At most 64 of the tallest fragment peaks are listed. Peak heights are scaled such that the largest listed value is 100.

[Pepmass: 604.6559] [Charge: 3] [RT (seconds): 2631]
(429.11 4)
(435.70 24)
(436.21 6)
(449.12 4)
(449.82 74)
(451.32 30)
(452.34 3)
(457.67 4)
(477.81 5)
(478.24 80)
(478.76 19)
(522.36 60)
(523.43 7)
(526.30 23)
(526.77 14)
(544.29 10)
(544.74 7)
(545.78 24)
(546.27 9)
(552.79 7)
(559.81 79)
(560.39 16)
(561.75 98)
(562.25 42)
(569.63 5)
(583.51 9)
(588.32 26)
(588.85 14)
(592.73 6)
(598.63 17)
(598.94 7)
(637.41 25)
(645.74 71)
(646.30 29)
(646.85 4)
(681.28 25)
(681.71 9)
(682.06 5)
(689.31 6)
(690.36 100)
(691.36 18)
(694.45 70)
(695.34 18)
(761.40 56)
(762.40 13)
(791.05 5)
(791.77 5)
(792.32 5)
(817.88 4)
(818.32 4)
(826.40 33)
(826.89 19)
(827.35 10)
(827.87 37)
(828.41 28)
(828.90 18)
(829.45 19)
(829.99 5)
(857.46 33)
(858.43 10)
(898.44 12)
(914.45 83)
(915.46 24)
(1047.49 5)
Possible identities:
- [+304.2071]-NVGDAHGYGDAK[+304.2071]: 0.99
Mods: a TMTpro tag on the N-terminus and a TMTpro tag on K12; Molecular formula: C66[13C]14H124N18[15N]4O25; Monoisotopic mass: 1810.9459 Da; Mass error: -0.0 ppm; Matched intensity: 69%; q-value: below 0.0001; Neutral mass: 1810.946 Da; Order not shown by the fragments: N1-D4
Fragment assignments:
- 449.82: b(6)++
- 451.32: y(1)+
- 452.34: y(1)+ isotope
- 457.67: y(6)++
- 478.24: b(7)++
- 522.36: y(2)+
- 523.43: y(2)+ isotope
- 526.30: y(7)++
- 552.79: y(8)-H2O++
- 559.81: b(8)++
- 561.75: y(8)++
- 588.32: b(9)++
- 598.63: p-H2O+++
- 637.41: y(3)+
- 645.74: b(10)++
- 681.28: b(11)++
- 690.36: b(4)+
- 691.36: b(4)+ isotope
- 694.45: y(4)+
- 695.34: y(4)+ isotope
- 761.40: b(5)+
- 762.40: b(5)+ isotope
- 857.46: y(5)+
- 858.43: y(5)+ isotope
- 898.44: b(6)+
- 914.45: y(6)+
- 915.46: y(6)+ isotope

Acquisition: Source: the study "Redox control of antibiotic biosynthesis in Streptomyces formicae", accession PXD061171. Organism(s): Streptomyces formicae. The enzyme used for digestion was trypsin. Instrument: Orbitrap Eclipse (fragmentation by CID). Fragment m/z values are accurate only to about 0.5.